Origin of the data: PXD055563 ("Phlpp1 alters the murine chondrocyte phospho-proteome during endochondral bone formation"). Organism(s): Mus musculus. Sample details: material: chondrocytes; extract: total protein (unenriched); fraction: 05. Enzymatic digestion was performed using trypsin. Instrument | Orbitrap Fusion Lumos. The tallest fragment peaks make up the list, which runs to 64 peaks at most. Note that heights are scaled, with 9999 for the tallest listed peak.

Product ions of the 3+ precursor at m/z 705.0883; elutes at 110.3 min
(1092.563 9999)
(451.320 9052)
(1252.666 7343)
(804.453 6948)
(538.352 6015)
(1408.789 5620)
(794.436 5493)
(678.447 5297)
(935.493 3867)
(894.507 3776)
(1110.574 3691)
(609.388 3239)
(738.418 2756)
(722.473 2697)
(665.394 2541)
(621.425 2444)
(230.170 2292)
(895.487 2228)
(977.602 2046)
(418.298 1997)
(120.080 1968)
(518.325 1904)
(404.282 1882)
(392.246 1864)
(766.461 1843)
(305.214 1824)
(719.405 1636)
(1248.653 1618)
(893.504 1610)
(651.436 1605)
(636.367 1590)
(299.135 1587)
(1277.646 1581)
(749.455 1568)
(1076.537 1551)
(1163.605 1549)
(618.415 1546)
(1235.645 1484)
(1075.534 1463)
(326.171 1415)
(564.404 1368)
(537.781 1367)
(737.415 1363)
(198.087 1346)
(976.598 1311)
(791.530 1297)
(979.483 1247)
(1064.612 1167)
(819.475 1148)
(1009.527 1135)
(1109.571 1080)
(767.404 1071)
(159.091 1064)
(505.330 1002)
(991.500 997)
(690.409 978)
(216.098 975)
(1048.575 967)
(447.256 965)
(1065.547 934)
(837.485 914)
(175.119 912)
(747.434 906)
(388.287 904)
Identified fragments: 451.320 [y1 +K(+304.21)]; 564.404 [y2 +L]; 621.425 [y3 +G]; 678.447 [y4 +G]; 791.530 [y5 +L]; 404.282 [b1 +(+304.21)-V]; 518.325 [b2 +N]; 665.394 [b3 +F]; 794.436 [b4 +E]; 895.487 [b5 +T]; 1009.527 [b6 +N]; 1110.574 [b7 +T]; 1092.563 [b7-H2O]; 120.080 [Imm-F]; 305.214 [intact tag]
Possible sequences:
* (+304.21)-VNFETNTVLLGGLK(+304.21) - confident, 99%
Modified residues: a TMTpro tag on the N-terminus and a TMTpro tag on K14; Chemical formula: C84[13C]14H163N19[15N]4O27; Calculated mass: 2112.2440 Da; Error: -0.4 ppm; Matched intensity: 35%; Protein match: Glutamine--fructose-6-phosphate aminotransferase [isomerizing] 2 (Gfpt2, Q9Z2Z9); Species: Mus musculus; Measured neutral mass: 2112.243 Da
Probably mixed in: (+304.21)-IGNTGGMLDNILASK(+304.21), charge 3, m/z 704.74; its peaks: 538.352 [y2]; 609.388 [y3]; 690.409 [b4]; 722.473 [y4]; 747.434 [b5]; 804.453 [b6]; 935.493 [b7]; 1048.575 [b8]; 1163.605 [b9]; 1277.646 [b10]